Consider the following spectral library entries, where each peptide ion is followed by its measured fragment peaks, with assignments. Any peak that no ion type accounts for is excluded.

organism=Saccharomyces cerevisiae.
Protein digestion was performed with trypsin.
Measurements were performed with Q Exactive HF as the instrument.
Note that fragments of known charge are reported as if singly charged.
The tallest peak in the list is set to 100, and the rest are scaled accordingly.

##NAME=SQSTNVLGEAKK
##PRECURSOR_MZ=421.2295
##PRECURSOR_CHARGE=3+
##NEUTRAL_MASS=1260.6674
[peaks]
129.102 (rel. 79) y1-H2O
130.087 (rel. 6) y1-NH3
147.113 (rel. 12) y1
161.093 (rel. 7) internal-ST-CO
171.077 (rel. 8) internal-ST-H2O
186.125 (rel. 9) internal-NV-CO
187.072 (rel. 8) internal-GE
189.087 (rel. 8) internal-ST
198.089 (rel. 5) b2-H2O
199.072 (rel. 8) b2-NH3
200.140 (rel. 36) internal-AK
214.119 (rel. 6) internal-NV
216.098 (rel. 50) b2
257.198 (rel. 4) y2-H2O
275.208 (rel. 18) y2
285.120 (rel. 9) b3-H2O
303.129 (rel. 24) b3
346.245 (rel. 20) y3
371.193 (rel. 8) internal-LGEA
402.199 (rel. 8) internal-STNV
475.288 (rel. 9) y4
500.211 (rel. 11) b5-H2O
501.198 (rel. 12) b5-NH3
518.220 (rel. 13) b5
532.310 (rel. 100) y5
599.281 (rel. 8) b6-H2O
617.290 (rel. 13) b6
645.393 (rel. 68) y6
858.504 (rel. 11) y8
//
Reliability: 99%

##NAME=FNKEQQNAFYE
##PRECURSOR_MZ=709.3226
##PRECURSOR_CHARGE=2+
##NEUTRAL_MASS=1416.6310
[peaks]
101.071 (rel. 4) imm(Q)
102.055 (rel. 5) imm(E)
120.081 (rel. 68) imm(F)
130.050 (rel. 5) y1-H2O
136.076 (rel. 100) imm(Y)
148.061 (rel. 21) y1
186.088 (rel. 4) internal-NA
262.119 (rel. 10) b2
293.114 (rel. 4) y2-H2O
311.123 (rel. 73) y2
333.154 (rel. 8) internal-NAF
501.246 (rel. 4) b4-H2O
519.257 (rel. 9) b4
647.315 (rel. 6) b5
872.386 (rel. 6) b7-NH3
943.429 (rel. 16) b8-NH3
960.451 (rel. 19) b8
1107.522 (rel. 7) b9
//
Reliability: 99%

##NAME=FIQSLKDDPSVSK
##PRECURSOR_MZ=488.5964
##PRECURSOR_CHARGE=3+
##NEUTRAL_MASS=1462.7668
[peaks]
101.071 (rel. 5) imm(Q)
120.081 (rel. 100) imm(F)
129.102 (rel. 41) y1-H2O
130.087 (rel. 14) y1-NH3
147.113 (rel. 19) y1
216.134 (rel. 9) y2-H2O
233.165 (rel. 84) a2
234.145 (rel. 28) y2
261.160 (rel. 12) b2
311.172 (rel. 6) internal-IQS-H2O
329.183 (rel. 7) internal-IQS
333.214 (rel. 7) y3
517.298 (rel. 74) y5
593.311 (rel. 12) y11-H2O(2+)
632.323 (rel. 6) y6
747.351 (rel. 14) y7
875.447 (rel. 15) y8
1075.564 (rel. 14) y10
1186.601 (rel. 28) y11-NH3
1316.709 (rel. 8) y12
//
Reliability: 99%

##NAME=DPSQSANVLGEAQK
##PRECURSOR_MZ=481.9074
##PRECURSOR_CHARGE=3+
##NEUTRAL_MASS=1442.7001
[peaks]
129.103 (rel. 9) y1-H2O
130.086 (rel. 5) y1-NH3
147.113 (rel. 8) y1
159.077 (rel. 4) internal-SA
185.093 (rel. 5) a2
187.072 (rel. 12) internal-GE
200.103 (rel. 9) internal-AQ
213.088 (rel. 5) b2
216.098 (rel. 4) internal-SQ
257.163 (rel. 5) y2-H2O
258.109 (rel. 8) internal-GEA
258.146 (rel. 12) y2-NH3
275.171 (rel. 7) y2
313.151 (rel. 7) internal-PSQ
346.208 (rel. 22) y3
371.194 (rel. 4) internal-LGEA
386.167 (rel. 4) internal-GEAQ
400.180 (rel. 4) a4
410.167 (rel. 4) b4-H2O
428.174 (rel. 7) b4
475.253 (rel. 4) y4
497.199 (rel. 7) b5-H2O
515.205 (rel. 9) b5
532.272 (rel. 100) y5
568.233 (rel. 11) b6-H2O
586.245 (rel. 11) b6
645.355 (rel. 35) y6
683.268 (rel. 4) b7-NH3
700.289 (rel. 34) b7
782.330 (rel. 4) b8-NH3
799.349 (rel. 13) b8
//
Reliability: 99%

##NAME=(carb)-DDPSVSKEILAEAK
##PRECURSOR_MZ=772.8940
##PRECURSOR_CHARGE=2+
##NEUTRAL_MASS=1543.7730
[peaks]
129.102 (rel. 41) y1-H2O
130.086 (rel. 20) y1-NH3
147.113 (rel. 39) y1
157.097 (rel. 11) internal-PS-CO
159.040 (rel. 21) b1
167.082 (rel. 20) internal-PS-H2O
185.092 (rel. 27) internal-PS
200.140 (rel. 14) y2-H2O
218.150 (rel. 84) y2
266.150 (rel. 17) internal-PSV-H2O
274.067 (rel. 11) b2
284.160 (rel. 9) internal-PSV
329.182 (rel. 17) y3-H2O
347.192 (rel. 16) y3
371.119 (rel. 10) b3
371.190 (rel. 9) internal-PSVS
418.229 (rel. 33) y4
440.140 (rel. 37) b4-H2O
458.151 (rel. 8) b4
531.313 (rel. 25) y5
539.206 (rel. 13) b5-H2O
644.393 (rel. 15) y6
693.878 (rel. 10) y13(2+)
988.567 (rel. 91) y9
1014.469 (rel. 12) b9
1087.634 (rel. 18) y10
1174.672 (rel. 26) y11
1271.718 (rel. 100) y12
//
Reliability: 90%